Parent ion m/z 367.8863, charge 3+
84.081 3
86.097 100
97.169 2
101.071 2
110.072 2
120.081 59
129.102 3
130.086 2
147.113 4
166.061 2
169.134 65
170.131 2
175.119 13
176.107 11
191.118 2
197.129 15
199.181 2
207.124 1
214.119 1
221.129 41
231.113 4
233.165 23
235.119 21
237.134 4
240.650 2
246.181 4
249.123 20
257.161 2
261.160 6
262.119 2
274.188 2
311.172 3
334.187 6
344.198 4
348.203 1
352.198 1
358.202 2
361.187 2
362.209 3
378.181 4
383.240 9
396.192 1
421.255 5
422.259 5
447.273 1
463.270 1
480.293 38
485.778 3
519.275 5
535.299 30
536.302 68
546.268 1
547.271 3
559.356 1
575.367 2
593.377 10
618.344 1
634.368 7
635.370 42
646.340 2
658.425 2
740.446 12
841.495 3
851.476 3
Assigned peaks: 147.11: y1, 246.18: y2, 383.24: y3, 480.29: y4, 240.65: y4++, 593.38: y5, 740.45: y6, 841.50: y7, 421.26: y7++, 261.16: b2, 362.21: b3, 129.10: y1-H2O, 130.09: y1-NH3, 463.27: y4-NH3, 485.78: y8-H2O++, 344.20: b3-H2O, 233.17: a2, 207.12: int(PH-CO), 221.13: int(FT-CO), 231.11: int(FT-H2O), 235.12: int(PH), 237.13: int(HV), 249.12: int(FT), 334.19: int(PHV), 348.20: int(IPH), 378.18: int(FTF-H2O), 396.19: int(FTF), 447.27: int(IPHV), 84.08: immonium K-NH3, 86.10: immonium L/I, 110.07: immonium H, 120.08: immonium F
Candidate: IFTFIPHVK (near certain, 99%)
PTMs: none
Chemical formula: C56H84N12O11
Precursor mass error: -1.1 ppm
Bond coverage: 7 of 8
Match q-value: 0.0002
Source protein: Autophagy-related protein 2 (Atg2, Q2XXT6)
Protein's organism: Drosophila melanogaster
Precursor neutral mass: 1100.637 Da
Order not shown by the fragments: I1-F2

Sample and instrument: The sample was taken from Drosophila melanogaster. Experimental condition: strain: S2R+; material: cells; genotype: control knockdown (lacZ dsRNA). The sample was digested using trypsin. Mass spectrometer Q Exactive Plus, fragmentation HCD.